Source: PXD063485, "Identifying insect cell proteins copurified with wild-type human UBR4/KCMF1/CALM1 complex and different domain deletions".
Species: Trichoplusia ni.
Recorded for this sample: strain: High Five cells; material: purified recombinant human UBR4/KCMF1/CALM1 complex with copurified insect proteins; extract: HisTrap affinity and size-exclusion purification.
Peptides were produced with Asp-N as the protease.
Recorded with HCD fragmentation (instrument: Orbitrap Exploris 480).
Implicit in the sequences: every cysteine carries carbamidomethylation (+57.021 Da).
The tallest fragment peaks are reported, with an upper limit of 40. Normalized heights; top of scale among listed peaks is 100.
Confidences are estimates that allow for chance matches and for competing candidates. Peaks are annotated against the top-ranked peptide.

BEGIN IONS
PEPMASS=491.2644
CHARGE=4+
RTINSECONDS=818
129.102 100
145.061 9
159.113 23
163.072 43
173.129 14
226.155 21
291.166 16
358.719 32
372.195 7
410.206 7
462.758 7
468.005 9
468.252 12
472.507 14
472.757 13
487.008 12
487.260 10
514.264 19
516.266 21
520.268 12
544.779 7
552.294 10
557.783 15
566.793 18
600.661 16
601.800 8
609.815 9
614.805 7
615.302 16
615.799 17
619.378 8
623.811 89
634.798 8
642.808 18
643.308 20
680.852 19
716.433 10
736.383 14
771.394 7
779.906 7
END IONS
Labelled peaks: 623.811 b11 2+ | 163.072 y2 | 358.719 y7 2+ | 226.155 int. PK | 516.266 b9 2+ | 566.793 b10 2+ | 615.799 b11-NH3 2+ 13C | 291.166 y3 | 600.661 b16 3+ | 615.302 b11-NH3 2+ | 557.783 b10-H2O 2+ | 736.383 b13 2+ | 487.008 prec-NH3 4+ | 520.268 b14 3+ | 716.433 y7 | 487.260 prec-NH3 4+ 13C | 145.061 y2-H2O | 619.378 y6 | 614.805 b11-H2O 2+ | 779.906 b14 2+ | 771.394 b14-NH3 2+
Sequence: DRRTGKSTETNPKSIKSG
Assignment confidence: probable, 90%
Competing matches: n/a
Modified residues: none
Elemental formula: C79H140N28O30
Calculated mass: 1961.0290 Da
Mass error: -0.3 ppm
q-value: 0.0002
Residues whose order the peaks leave open: D1-E9, S17-G18